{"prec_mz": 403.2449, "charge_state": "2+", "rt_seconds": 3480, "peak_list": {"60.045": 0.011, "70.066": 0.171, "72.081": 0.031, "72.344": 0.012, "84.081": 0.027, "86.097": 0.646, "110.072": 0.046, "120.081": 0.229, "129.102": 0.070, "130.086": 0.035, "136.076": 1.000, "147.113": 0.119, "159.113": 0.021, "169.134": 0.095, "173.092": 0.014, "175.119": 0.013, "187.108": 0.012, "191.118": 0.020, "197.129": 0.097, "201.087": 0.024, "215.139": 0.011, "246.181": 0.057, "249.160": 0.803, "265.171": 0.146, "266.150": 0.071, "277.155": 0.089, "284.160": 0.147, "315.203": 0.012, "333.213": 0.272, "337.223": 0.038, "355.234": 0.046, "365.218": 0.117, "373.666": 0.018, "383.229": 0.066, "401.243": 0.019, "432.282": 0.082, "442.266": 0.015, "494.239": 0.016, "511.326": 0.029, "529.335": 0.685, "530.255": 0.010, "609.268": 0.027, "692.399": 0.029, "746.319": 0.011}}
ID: LYPVSVK
Estimated confidence: very high
Alternatives: none close
PTMs: none
Matched intensity: 88%
Neutral mass: 804.475 Da
Stretches of unproven order: none
Fragment ions:
m/z 147.113: y1
m/z 246.181: y2
m/z 333.213: y3
m/z 432.282: y4
m/z 529.335: y5
m/z 265.171: y5++
m/z 692.399: y6
m/z 277.155: b2
m/z 129.102: y1-H2O
m/z 130.086: y1-NH3
m/z 315.203: y3-H2O
m/z 511.326: y5-H2O
m/z 249.160: a2
m/z 159.113: int VS-CO
m/z 169.134: int PV-CO
m/z 187.108: int VS
m/z 197.129: int PV
m/z 266.150: int PVS-H2O
m/z 284.160: int PVS
m/z 383.229: int PVSV
m/z 60.045: immonium S
m/z 70.066: immonium P
m/z 72.081: immonium V
m/z 84.081: immonium K-NH3
m/z 86.097: immonium L/I
m/z 136.076: immonium Y

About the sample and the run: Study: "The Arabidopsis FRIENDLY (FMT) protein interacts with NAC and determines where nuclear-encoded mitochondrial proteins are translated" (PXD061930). The sample comes from Arabidopsis thaliana. The sample: material: seedlings; time: 8 days growth, 6 h biotin labelling; medium: liquid medium; extract: streptavidin-purified biotinylated proteins, on-bead trypsin digest. The digestion used trypsin. Instrument = Q Exactive Plus.